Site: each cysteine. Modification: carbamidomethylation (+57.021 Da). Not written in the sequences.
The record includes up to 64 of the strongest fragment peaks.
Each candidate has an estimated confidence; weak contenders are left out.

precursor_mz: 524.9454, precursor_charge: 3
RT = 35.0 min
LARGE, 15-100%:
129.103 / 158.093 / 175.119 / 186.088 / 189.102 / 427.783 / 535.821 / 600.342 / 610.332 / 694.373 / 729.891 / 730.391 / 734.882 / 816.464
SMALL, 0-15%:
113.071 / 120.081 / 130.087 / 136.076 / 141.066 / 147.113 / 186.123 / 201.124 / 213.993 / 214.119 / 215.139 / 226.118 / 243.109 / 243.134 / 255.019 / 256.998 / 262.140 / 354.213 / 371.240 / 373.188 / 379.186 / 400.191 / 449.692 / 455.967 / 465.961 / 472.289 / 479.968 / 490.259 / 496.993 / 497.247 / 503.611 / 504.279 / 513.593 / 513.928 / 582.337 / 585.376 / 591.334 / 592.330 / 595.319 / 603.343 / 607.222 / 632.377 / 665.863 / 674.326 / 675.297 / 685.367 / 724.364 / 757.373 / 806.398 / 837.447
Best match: NAGMETDRILTPVR
Probability correct: 99%
Matched intensity: 44%
Cleavages seen: 10 of 13
From protein: Ceramide kinase-like protein (CERKL, Q49MI3)
Measured neutral mass: 1571.814 Da
Order not fixed by the main ion series: T6-D7, R8-I9, P12-V13
Fragment ions: 175.119 [y1], 371.240 [y3], 186.123 [y3^2], 472.289 [y4], 585.376 [y5], 427.783 [y7^2], 535.821 [y9^2], 600.342 [y10^2], 665.863 [y11^2], 694.373 [y12^2], 729.891 [y13^2], 186.088 [b2], 243.109 [b3], 354.213 [y3-NH3], 591.334 [y10-H2O^2], 685.367 [y12-H2O^2], 158.093 [a2], 215.139 [int. LT], 730.391 [y13^2+i]

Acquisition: Source species: Homo sapiens. The proteins underwent trypsin digestion. Dissociation method: HCD.